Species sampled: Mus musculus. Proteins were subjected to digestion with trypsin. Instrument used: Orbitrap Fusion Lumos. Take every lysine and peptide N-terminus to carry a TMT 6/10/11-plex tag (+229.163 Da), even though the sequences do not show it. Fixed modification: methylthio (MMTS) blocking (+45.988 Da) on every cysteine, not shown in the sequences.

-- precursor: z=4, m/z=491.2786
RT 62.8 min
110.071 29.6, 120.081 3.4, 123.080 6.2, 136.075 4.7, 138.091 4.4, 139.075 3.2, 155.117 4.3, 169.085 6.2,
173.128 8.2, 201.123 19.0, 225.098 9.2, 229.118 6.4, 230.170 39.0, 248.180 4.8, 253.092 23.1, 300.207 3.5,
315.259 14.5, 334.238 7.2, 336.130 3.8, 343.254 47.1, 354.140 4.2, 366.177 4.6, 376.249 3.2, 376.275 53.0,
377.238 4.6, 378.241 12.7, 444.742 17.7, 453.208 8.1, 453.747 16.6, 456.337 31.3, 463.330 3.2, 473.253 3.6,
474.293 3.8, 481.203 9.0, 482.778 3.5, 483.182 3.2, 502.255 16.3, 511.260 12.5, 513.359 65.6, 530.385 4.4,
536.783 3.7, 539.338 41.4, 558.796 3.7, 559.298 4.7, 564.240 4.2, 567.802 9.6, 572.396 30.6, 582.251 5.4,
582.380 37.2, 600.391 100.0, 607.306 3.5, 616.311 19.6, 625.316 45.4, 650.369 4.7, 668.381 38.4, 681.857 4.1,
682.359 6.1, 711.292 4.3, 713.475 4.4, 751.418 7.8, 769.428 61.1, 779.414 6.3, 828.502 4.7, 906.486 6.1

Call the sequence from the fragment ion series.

Precursor m/z = 491.2786, charge = 4+, neutral mass = 1961.085 Da.

Take water plus a proton (19.018) as the start and read the y series from the C-terminus:
y1 376.275: +357.257 = K(+229.16)
y2 539.338: +163.063 = Y
y3 668.381: +129.043 = perhaps E
y4 769.428: +101.047 = T
y5 906.486: +137.058 = H
Mass difference, last y ion to MH+: 1055.61 = an unassigned stretch

Take a proton (1.007) as the start and read the b series from the N-terminus:
b1 343.254: +342.247 = L/I with the terminal +229.16
b2 456.337: +113.083 = L/I
b3 513.359: +57.022 = G
b4 600.391: +87.032 = S
b5 713.475: +113.084 = L/I
b6 828.502: +115.027 = D

Across the two ladders, b 828.502 to the complement of y 906.486: 228.11 = tentatively D + L/I, or E + V, or M + P, order unknown

Result: LLGSLD[228.11]HT[129.043]YK, incomplete where a mass is shown. Leu and Ile weigh the same, so both are written L.

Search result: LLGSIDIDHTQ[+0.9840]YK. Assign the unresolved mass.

ID accounts for the 228.11 gap (calc. 228.111).
Q[+0.9840] accounts for the 129.043 gap (calc. 129.043).
Peptide mass: 1961.088 Da (calculated).

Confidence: 99%
Fragment assignments: 110.07 -> immonium H | 136.08 -> immonium Y | 173.13 -> int. SI-CO | 201.12 -> int. SI | 225.10 -> int. DH-CO | 229.12 -> int. ID | 230.17 -> tag ion | 253.09 -> int. DH | 315.26 -> a1 | 336.13 -> int. DHT-H2O | 343.25 -> b1 | 354.14 -> int. DHT | 366.18 -> int. IDH | 376.28 -> y1 | 444.74 -> y5-H2O++ | 453.75 -> y5++ | 456.34 -> b2 | 481.20 -> int. DIDH | 483.18 -> int. DHTQ[+0.9840] | 502.26 -> y6-H2O++ | 511.26 -> y6++ | 513.36 -> b3 | 539.34 -> y2 | 558.80 -> y7-H2O++ | 559.30 -> y7-H2O++ isotope | 567.80 -> y7++ | 572.40 -> a4 | 582.38 -> b4-H2O | 600.39 -> b4 | 616.31 -> y8-H2O++ | 625.32 -> y8++ | 650.37 -> y3-H2O | 668.38 -> y3 | 681.86 -> y9++ | 682.36 -> y9++ isotope | 713.48 -> b5 | 751.42 -> y4-H2O | 769.43 -> y4 | 828.50 -> b6 | 906.49 -> y5